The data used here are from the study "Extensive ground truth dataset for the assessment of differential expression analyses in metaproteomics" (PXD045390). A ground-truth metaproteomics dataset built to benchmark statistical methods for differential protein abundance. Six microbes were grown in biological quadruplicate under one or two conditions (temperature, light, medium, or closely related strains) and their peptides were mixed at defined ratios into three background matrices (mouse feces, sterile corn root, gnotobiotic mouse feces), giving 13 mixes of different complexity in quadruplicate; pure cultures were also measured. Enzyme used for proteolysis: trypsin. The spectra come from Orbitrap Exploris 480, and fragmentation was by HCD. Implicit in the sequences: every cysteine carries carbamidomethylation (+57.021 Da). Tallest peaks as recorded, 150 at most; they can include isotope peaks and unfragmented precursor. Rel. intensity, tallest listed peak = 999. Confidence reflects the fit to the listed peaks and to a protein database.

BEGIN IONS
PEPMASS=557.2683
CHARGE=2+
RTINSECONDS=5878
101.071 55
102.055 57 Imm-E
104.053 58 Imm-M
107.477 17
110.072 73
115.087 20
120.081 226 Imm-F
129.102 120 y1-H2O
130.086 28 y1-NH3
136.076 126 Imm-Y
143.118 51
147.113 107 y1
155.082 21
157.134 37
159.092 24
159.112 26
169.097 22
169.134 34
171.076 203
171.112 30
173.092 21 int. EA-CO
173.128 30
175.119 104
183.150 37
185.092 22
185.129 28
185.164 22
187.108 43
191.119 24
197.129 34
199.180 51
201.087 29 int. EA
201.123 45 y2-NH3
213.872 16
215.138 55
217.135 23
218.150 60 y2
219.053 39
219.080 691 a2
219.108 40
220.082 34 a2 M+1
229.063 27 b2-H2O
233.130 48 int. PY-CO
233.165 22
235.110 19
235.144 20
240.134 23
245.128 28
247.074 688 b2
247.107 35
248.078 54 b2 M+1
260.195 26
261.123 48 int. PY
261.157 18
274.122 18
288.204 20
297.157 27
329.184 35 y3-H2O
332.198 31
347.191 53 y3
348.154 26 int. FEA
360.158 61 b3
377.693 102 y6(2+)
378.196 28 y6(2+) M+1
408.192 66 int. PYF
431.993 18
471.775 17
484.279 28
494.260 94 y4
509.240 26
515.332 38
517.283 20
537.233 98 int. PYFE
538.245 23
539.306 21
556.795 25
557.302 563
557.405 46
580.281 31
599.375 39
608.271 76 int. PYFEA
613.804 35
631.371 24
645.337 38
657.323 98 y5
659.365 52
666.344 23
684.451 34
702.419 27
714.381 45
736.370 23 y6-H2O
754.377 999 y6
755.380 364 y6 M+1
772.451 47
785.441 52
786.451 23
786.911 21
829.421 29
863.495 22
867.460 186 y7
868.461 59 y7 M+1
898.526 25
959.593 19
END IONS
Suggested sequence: DMLPYFEAK (prob. 0.99)
Modifications: none
Molecular formula: C52H76N10O15S
Backbone bonds with an ion: 7 of 8
Likely interfering peptide: FRVGQALLGEPELLK/3 at m/z 557.33, with 260.195 (y2), 599.375 (y5), 659.365 (b6), 785.441 (y7), 898.526 (y8)